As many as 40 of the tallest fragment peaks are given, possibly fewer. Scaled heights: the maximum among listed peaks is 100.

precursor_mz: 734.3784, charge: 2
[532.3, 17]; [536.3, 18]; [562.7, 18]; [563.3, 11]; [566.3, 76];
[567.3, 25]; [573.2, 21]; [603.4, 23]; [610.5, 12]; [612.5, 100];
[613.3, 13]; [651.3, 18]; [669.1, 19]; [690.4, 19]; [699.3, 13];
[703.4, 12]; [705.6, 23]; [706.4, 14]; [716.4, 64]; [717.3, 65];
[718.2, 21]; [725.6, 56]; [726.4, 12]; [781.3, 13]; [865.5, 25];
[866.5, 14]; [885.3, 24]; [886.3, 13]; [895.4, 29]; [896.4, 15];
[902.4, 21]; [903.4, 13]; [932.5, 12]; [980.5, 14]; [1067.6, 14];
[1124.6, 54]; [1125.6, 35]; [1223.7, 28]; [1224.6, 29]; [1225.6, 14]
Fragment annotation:
- 612.5: y11++
- 725.6: precursor-H2O++
- 1124.6: y10
- 1125.6: y10 iso1
- 1223.7: y11
- 865.5: y7
- 603.4: b6 or y11-H2O++
- 669.1: y12++
- 536.3: y4
- 651.3: y5
- 866.5: y7 iso1
- 980.5: y8
- 1067.6: y9
- 932.5: b9
Proposed peptides:
* MLVGSDTIDNKFK | very strong
Elemental formula: C64H106N16O21S
Calculated mass: 1466.7439 Da
Mass error: -1.1 ppm
Matched intensity: 41%
Protein: Chloroplast vesicle-inducing protein in plastids 1 (CHLRE_13g583550v5, Q66YD0)
Protein positions: 224-236
Protein's organism: Chlamydomonas reinhardtii
Precursor neutral mass: 1466.742 Da

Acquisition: Organism: Chlamydomonas reinhardtii. The sample: run type: fraction series; material: whole cells; fraction: 50. enzyme=trypsin. Spectra were acquired by CID fragmentation. Fragment m/z values are accurate only to about 0.5.